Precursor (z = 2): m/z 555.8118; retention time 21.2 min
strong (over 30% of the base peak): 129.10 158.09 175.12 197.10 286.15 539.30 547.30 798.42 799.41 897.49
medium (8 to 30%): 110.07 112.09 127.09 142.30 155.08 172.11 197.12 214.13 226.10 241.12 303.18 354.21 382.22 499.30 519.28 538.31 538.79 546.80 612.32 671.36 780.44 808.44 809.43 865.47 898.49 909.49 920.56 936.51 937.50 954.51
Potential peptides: {"GRVGANGPVGAR": 0.99}
Modified residues: none
Theoretical neutral mass: 1109.6054 Da
Intensity explained: 63%
Cleavages seen: 6 of 11
Taxon: Pogona vitticeps
Precursor neutral mass: 1109.609 Da
Order not fixed by the main ion series: G1-R2, G4-G7, P8-V9
Peak labels: 175.12: y1 | 539.30: y6-NH3 | 197.10: b2-NH3 | 798.42: y9 | 286.15: y3-NH3 | 547.30: parent-NH3^2 | 897.49: y10 | 158.09: y1-NH3 | 214.13: b2 | 155.08: int GP | 112.09: imm. R-NH3 | 127.09: int GP-CO | 546.80: parent-H2O^2 | 612.32: b7 | 808.44: b9 | 936.51: b11 | 865.47: b10 | 499.30: y5 | 303.18: y3

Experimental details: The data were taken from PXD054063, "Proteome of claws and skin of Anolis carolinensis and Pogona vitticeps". The study's record names Anolis carolinensis and Pogona vitticeps. The study tests whether genes linked to claws (hair keratin homologs and epidermal differentiation complex genes EDYM1 and EDCCs) are expressed as proteins in lizard claws. Claws or claw-bearing toes and skin of the green anole and bearded dragon were compared by shotgun proteomics. Sample details: material: back skin. Enzymatic digestion was performed using trypsin. Tandem mass spectra were obtained on Orbitrap Exploris 480 by means of HCD fragmentation.